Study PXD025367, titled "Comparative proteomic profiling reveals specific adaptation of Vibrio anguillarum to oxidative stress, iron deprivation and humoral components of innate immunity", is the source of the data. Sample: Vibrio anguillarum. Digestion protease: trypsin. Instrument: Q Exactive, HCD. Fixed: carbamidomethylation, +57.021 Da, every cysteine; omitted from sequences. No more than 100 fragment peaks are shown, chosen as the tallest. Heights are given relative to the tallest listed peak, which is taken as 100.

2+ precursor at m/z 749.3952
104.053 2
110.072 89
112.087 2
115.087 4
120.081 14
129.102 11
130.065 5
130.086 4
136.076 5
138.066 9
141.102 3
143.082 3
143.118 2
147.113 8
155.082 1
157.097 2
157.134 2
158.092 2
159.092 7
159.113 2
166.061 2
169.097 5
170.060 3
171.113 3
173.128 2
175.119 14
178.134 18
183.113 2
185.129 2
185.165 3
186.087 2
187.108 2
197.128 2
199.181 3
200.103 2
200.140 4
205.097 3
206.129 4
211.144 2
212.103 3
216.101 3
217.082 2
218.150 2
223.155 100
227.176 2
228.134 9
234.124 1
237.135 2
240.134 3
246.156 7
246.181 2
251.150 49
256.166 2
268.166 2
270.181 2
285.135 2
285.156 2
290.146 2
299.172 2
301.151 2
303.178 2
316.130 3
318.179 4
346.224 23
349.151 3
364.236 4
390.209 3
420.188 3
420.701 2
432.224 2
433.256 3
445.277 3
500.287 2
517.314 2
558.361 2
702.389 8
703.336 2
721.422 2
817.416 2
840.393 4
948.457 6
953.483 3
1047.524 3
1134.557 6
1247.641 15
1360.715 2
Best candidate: HILSVMDQAISGAR, probability 0.99
Chemical formula: C63H108N20O20S | Theoretical neutral mass: 1496.7769 Da | Error: -0.7 ppm | Bonds covered: 11 of 13 | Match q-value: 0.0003 | Source protein: Polyribonucleotide nucleotidyltransferase (pnp, A0ABR9Z6Z0) | Protein positions: 533-546 | Order not shown by the fragments: Q8-I10
Peaks accounted for: y1 (175.119), y2 (246.156), y3 (303.178), y4 (390.209), y7 (702.389), y8 (817.416), y9 (948.457), y10 (1047.524), y11 (1134.557), y12 (1247.641), y13 (1360.715), b2 (251.150), b3 (364.236), y1-NH3 (158.092), b3-H2O (346.224), b4-H2O (433.256), a2 (223.155), internal-AI-CO (157.134), internal-SV-CO (159.113), internal-SV-H2O (169.097), internal-AI (185.129), internal-SV (187.108), internal-IL-CO (199.181), internal-QA (200.103), internal-IL (227.176), imm(M) (104.053), imm(H) (110.072), imm(R-NH3) (112.087)